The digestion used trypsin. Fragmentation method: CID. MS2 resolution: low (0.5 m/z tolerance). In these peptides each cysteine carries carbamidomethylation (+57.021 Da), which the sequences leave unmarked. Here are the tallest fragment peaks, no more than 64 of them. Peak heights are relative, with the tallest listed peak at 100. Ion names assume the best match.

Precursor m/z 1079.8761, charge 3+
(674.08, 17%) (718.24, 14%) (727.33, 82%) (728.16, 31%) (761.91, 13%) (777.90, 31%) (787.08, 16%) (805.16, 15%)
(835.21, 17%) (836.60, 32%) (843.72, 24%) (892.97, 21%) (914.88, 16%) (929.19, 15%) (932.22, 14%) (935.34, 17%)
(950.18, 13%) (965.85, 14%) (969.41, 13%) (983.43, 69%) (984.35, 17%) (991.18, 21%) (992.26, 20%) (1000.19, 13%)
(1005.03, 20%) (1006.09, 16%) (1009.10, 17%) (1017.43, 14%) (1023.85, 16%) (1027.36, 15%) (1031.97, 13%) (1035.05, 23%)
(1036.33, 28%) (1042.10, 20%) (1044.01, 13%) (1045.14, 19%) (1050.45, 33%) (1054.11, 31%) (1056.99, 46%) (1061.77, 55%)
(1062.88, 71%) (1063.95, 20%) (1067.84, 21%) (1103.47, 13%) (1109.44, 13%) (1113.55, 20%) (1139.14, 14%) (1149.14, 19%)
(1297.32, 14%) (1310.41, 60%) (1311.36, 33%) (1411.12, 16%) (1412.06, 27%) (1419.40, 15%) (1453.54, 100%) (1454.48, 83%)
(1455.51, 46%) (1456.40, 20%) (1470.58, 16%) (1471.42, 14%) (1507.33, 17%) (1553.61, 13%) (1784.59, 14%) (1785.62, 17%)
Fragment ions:
  718.24 y6
  805.16 y7
  991.18 y9
  1453.54 y13
  727.33 y13(2+)
  914.88 y16(2+)
  1050.45 y19(2+)
  1419.40 y26(2+)
  1310.41 b13
  761.91 b15(2+)
  843.72 b16(2+)
  1784.59 b17
  892.97 b17(2+)
  983.43 b10-H2O
  984.35 b10-H2O 13C
  1311.36 b13 13C
  1454.48 y13 13C
  1785.62 b17 13C
Peptide: LLSSPLTMASHGDVIYVPSYDSVSSLFHSK [probable]
Molecular formula: C146H225N35O46S
Monoisotopic mass: 3236.6064 Da
Precursor error: +0.0 ppm
Explained intensity: 40%
Bonds covered: 10 of 29
Neutral mass: 3236.606 Da
Order not fixed by the main ion series: L1-S4, P5-H11, G12-D13, P18-D21, S22-V23, S25-K30